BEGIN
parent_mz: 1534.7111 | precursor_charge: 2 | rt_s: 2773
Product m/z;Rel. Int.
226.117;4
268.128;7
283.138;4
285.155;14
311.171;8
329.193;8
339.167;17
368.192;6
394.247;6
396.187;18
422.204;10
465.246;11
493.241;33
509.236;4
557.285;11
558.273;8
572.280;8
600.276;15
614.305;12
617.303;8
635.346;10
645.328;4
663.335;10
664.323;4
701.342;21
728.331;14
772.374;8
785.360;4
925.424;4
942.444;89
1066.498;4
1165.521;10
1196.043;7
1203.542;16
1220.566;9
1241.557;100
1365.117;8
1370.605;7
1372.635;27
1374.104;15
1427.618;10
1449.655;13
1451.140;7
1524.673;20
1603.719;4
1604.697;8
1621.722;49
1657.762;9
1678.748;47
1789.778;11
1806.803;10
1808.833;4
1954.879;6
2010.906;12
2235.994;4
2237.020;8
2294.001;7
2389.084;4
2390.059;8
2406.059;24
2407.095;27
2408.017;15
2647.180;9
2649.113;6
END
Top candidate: GLPGPP[+15.9949]GAP[+15.9949]GPQGFQGPPGEP[+15.9949]GEP[+15.9949]GASGPMGPR
Match confidence: 0.65
Runners-up: something else (confidence 0.35)
Observed mass: 3067.408 Da
Peak annotations: 226.117 is int(PQ) | 268.128 is int(GPP[+15.9949]) | 283.138 is int(GPQ) | 329.193 is y3 | 339.167 is int(PP[+15.9949]GA) | 396.187 is int(P[+15.9949]GPQ) | 422.204 is int(PGPP[+15.9949]G) | 493.241 is int(PGPP[+15.9949]GA) | 509.236 is int(PP[+15.9949]GAP[+15.9949]G) | 557.285 is y5 | 600.276 is int(P[+15.9949]GPQGF) | 614.305 is y6 | 645.328 is b8-H2O | 701.342 is y7 | 772.374 is y8 | 925.424 is y10-NH3 | 942.444 is y10 | 1203.542 is y25^2 | 1241.557 is y13 | 1370.605 is y14 | 1427.618 is y15 | 1449.655 is y31^2 | 1524.673 is y16 | 1603.719 is y17-H2O | 1604.697 is y17-NH3 | 1621.722 is y17 | 1678.748 is y18 | 1789.778 is y19-NH3 | 1806.803 is y19 | 2010.906 is y21 | 2235.994 is y23 | 2406.059 is y25 | 2647.180 is y28

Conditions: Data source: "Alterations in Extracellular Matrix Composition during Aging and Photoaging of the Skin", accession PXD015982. Sample from Homo sapiens. Digestion was done with trypsin. Instrument of acquisition: LTQ Orbitrap Velos.